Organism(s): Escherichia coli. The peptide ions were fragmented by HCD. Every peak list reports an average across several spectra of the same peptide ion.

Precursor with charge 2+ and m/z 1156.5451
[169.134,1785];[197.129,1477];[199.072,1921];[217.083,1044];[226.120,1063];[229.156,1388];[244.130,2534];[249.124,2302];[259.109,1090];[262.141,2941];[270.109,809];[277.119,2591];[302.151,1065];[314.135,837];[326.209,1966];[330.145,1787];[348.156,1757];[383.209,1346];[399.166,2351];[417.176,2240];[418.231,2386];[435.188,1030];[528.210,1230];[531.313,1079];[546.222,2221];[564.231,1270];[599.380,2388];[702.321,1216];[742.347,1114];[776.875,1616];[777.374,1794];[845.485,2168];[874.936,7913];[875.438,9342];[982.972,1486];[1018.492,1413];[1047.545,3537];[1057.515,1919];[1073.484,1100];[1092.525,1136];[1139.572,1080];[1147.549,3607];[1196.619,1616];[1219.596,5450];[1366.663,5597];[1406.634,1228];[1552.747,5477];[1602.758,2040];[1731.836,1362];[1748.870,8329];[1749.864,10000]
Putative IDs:
1. EFASEPVWFGDSDRASLGVDK, probability 99%
Intensity explained: 82%; Cleavages seen: 12 of 20; Taxon: Escherichia coli
Labelled peaks:
169.134	int PV-CO
197.129	int PV
199.072	int SE-H2O
217.083	int SE
244.130	y2-H2O
249.124	a2
259.109	b2-H2O
262.141	y2
277.119	b2
314.135	int SEP
330.145	b3-H2O
348.156	b3
383.209	int PVW
417.176	b4-H2O
418.231	y4
435.188	b4
531.313	y5
546.222	b5-H2O
564.231	b5
702.321	int PVWFGD
742.347	b7-H2O
776.875	y14++
777.374	y14++ M+1
845.485	y8
874.936	y16++
875.438	y16++ M+1
982.972	y18++
1018.492	y19++
1047.545	y10
1147.549	parent-H2O++
1219.596	y12
1366.663	y13
1552.747	y14
1731.836	y16-NH3
1748.870	y16
1749.864	y16 M+1